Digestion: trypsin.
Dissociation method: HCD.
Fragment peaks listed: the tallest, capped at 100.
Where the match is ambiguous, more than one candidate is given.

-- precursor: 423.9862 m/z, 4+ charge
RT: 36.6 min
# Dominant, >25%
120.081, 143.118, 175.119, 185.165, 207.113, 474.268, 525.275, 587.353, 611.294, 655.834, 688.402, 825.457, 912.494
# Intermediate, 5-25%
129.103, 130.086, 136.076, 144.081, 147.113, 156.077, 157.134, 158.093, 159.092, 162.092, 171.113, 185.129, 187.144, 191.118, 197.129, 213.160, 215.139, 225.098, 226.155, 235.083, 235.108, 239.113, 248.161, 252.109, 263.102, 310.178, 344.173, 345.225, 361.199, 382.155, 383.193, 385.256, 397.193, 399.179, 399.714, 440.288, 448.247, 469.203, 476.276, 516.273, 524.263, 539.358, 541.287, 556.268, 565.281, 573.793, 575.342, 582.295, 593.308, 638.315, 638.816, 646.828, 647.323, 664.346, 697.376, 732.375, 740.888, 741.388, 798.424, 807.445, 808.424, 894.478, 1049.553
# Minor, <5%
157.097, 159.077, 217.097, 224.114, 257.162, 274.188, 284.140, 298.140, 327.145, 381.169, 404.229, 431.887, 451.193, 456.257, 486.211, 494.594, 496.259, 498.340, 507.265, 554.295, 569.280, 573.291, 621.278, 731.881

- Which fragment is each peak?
  175.12 y1 +R, 274.19 y2 +V, 345.23 y3 +A, 474.27 y4 +E, 587.35 y5 +L, 688.40 y6 +T, 825.46 y7 +H, 912.49 y8 +S, 1049.55 y9 +H, 525.28 y9²⁺, 582.30 y10²⁺ +N, 655.83 y11²⁺ +F, 740.89 y13²⁺ +GI, 213.16 b2 +LV, 158.09 y1-NH3, 257.16 y2-NH3, 456.26 y4-H2O, 807.45 y7-H2O, 808.42 y7-NH3, 404.23 y7-H2O²⁺, 894.48 y8-H2O, 516.27 y9-H2O²⁺, 573.29 y10-H2O²⁺, 573.79 y10-NH3²⁺, 646.83 y11-H2O²⁺, 647.32 y11-NH3²⁺, 731.88 y13-H2O²⁺, 732.38 y13-NH3²⁺, 185.17 a2, 129.10 internal VG-CO, 143.12 internal GI-CO, 157.10 internal VG, 171.11 internal GI, 187.14 internal TL-CO, 197.13 internal TL-H2O, 215.14 internal TL, 224.11 internal NH-CO, 225.10 internal HS, 239.11 internal HT, 252.11 internal NH, 399.18 internal FNH, 486.21 internal FNHS, 120.08 imm(F), 741.39 y13²⁺ isotope

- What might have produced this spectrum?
  LVGIFNHSHTLEAVR (0.99)
Likely also present: KPTLVFDPTGVTHQR (4+, m/z 424.74): 226.16 b2, 440.29 b4, 539.36 b5, 541.29 y4, 697.38 y6, 798.42 y7